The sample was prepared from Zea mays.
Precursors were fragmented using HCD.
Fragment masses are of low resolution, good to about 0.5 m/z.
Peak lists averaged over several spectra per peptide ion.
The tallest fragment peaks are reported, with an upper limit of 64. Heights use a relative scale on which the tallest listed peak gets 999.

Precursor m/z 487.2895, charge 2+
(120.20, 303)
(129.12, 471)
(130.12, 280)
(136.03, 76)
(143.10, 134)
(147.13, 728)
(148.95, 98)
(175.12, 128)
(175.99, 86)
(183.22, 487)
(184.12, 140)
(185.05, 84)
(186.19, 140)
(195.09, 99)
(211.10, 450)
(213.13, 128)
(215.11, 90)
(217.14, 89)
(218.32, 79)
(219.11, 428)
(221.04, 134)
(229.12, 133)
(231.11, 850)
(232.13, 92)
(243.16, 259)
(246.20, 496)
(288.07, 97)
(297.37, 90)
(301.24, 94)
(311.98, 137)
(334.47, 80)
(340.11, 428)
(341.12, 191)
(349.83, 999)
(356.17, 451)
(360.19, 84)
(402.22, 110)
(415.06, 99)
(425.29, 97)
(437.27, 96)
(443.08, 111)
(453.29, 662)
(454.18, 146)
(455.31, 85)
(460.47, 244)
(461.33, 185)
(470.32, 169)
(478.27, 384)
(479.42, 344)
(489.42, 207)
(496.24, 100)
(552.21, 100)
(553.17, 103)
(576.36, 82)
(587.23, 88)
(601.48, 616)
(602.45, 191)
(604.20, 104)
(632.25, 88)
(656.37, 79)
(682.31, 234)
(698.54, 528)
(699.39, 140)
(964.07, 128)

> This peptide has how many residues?
It has 8 residues.

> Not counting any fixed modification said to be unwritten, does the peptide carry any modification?
Nope.

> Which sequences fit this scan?
QFPLELVK (strong, 95%)

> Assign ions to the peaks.
120.20 = immonium F, 129.12 = y1-H2O, 147.13 = y1, 229.12 = y2-NH3, 246.20 = y2, 301.24 = y5(2+), 349.83 = y6(2+), 356.17 = b3-NH3, 470.32 = y4-H2O, 478.27 = prec-H2O(2+), 601.48 = y5, 602.45 = y5 iso1, 698.54 = y6, 699.39 = y6 iso1

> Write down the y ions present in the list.
y1, y2, y5 and y6.

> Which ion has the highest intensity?
At m/z 349.83 the ion is y6(2+), which denotes the last 6 residues (PLELVK), charge 2+.